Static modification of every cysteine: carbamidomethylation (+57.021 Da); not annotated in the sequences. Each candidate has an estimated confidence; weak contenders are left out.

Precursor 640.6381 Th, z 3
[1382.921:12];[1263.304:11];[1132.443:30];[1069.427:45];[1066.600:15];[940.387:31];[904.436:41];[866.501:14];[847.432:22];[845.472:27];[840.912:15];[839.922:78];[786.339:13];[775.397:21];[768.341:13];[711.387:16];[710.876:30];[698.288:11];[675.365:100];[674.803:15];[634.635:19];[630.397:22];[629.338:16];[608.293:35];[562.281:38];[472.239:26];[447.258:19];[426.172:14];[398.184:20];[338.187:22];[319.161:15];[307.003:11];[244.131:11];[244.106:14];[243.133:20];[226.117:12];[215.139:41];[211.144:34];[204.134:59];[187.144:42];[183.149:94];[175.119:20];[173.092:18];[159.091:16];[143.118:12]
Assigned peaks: 204.13 y2 +GK | 319.16 y3 +D | 447.26 y4 +K | 562.28 y5 +D | 675.37 y6 +L | 338.19 y6^2+ | 845.47 y8 +GI | 674.80 y13^2+ | 1132.44 b11 | 472.24 y9-NH3^2+ | 608.29 y12-H2O^2+ | 426.17 b4-H2O | 173.09 a2 | 634.64 parent-H2O^3+ | 159.09 Imm-W
Proposed sequence: EAGWKDTDGDGILDKDGK 0.90
Calculated mass: 1918.8908 Da
Intensity explained: 37%
Cleavages seen: 8 of 17
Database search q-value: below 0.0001
Measured neutral mass: 1918.892 Da
Residues the ladder does not order: E1-K5, D6-D10, G17-K18

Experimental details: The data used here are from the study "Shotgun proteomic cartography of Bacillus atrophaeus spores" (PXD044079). The sample was prepared from Bacillus atrophaeus ATCC 9372. Experimental condition: strain: ATCC 9372; material: spores; extract: SDS-PAGE single band, trypsin digest. The enzyme used for digestion was trypsin. MS/MS acquired on Q Exactive HF.